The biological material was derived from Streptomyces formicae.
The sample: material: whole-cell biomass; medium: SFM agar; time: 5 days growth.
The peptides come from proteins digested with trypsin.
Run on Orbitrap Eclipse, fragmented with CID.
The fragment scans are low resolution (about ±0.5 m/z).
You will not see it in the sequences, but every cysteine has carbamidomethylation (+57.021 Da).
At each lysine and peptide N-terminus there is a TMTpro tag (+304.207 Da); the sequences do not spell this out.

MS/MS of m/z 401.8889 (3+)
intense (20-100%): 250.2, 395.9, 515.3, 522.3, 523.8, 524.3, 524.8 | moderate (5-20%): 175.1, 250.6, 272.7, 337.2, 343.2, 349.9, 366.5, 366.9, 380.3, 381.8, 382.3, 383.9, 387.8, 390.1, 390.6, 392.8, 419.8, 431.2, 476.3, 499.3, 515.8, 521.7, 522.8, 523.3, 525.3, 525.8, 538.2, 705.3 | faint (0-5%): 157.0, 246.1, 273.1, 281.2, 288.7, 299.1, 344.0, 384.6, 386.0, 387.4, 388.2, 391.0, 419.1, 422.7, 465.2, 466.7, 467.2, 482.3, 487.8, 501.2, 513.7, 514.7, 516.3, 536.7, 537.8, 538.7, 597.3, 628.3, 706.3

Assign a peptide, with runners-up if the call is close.
GGGNDRPAR - 99%

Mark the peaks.
| m/z | ion |
|---|---|
| 175.1 | y1 |
| 246.1 | y2 |
| 250.2 | y4^2 |
| 343.2 | y3 |
| 395.9 | p-H2O^3 |
| 419.1 | b2 |
| 476.3 | b3 |
| 499.3 | y4 |
| 515.3 | b8^2 |
| 705.3 | b5 |
| 706.3 | b5 isotope |

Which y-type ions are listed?
y1, y2, y3 and y4.

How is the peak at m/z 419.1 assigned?
The ion observed at m/z 419.1 is b2. It represents the first 2 residues (GG), charge 1+.

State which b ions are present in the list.
b2, b3, b5 and b8.